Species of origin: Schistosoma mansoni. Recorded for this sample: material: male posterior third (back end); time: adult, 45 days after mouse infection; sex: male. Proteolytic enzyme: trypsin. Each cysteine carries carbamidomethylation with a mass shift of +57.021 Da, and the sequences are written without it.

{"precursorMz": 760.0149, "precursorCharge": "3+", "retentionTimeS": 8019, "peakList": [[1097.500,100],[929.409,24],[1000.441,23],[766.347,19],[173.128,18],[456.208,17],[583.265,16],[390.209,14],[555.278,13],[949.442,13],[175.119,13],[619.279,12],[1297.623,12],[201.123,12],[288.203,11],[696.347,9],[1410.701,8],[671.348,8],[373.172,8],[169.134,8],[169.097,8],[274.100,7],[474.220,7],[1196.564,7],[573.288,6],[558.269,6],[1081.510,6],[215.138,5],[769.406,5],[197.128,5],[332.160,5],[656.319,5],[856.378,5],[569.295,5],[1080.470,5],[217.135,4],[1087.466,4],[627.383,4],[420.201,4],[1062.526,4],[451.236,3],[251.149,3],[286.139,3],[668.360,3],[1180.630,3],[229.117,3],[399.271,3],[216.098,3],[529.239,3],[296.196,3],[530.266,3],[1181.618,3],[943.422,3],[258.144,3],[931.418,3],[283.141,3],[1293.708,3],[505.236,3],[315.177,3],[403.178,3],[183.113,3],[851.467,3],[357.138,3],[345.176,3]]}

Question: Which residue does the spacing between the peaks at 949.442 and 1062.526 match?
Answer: The interval measures 113.084 and matches leucine or isoleucine (L/I), residue mass 113.084.

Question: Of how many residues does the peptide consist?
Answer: It has 19 residues.

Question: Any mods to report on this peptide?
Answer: No modification to report.

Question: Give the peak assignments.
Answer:
y1	175.119
y3-17	403.178
y3	420.201
internal-HLYD	529.239
b5	558.269
y4	583.265
b6	671.348
y5	696.347
y6	856.378
y15^2	929.409
b8-18	931.418
y7	943.422
b8	949.442
y8	1000.441
b9	1062.526
y9	1087.466

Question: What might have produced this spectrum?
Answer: SGYLHLYDIESGSCIYMNR
Certainty: 0.99

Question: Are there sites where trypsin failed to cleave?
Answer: None.

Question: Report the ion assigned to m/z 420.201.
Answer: m/z 420.201 corresponds to y3, i.e. the last 3 residues (MNR), charge 1+.

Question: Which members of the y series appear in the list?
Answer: y1, y3, y4, y5, y6, y7, y8, y9 and y15.

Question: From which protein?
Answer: Clathrin heavy chain (A0A3Q0KQD5), residues 280 to 298.